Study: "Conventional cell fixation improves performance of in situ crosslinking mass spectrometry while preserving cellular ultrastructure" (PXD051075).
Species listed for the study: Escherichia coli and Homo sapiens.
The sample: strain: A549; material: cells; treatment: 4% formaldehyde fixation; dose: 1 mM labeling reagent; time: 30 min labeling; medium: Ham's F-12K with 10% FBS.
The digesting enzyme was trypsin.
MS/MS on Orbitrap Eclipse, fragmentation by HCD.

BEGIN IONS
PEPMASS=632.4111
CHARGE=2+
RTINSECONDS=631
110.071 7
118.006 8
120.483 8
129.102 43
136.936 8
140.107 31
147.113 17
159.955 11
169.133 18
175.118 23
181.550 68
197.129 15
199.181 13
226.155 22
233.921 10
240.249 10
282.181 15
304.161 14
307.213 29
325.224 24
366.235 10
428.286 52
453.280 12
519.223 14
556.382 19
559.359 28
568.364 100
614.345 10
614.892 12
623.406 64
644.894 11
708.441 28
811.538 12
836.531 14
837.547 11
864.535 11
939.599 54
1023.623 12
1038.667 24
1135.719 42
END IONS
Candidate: KPVGAAK(+56.03)KPK(+56.03)K - probable
Modifications: propionylation on K7 and propionylation on K10
Precursor mass error: +0.2 ppm
Intensity explained: 68%
Backbone bonds with an ion: 7 of 10
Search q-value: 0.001
Source protein: Histone H1.2 (H1-2, P16403)
Organism: Homo sapiens
Fragment ions:
- y1-18, 129.102
- y1, 147.113
- int PV-28, 169.133
- int PV, 197.129
- b2, 226.155
- int PK(+56.03), 282.181
- b3-18, 307.213
- b3, 325.224
- y3, 428.286
- b5, 453.280
- y4, 556.382
- b10(2+), 559.359
- y10(2+), 568.364
- p-18(2+), 623.406
- b7, 708.441
- y6, 811.538
- b8, 836.531
- y8, 939.599
- y9, 1038.667
- y10, 1135.719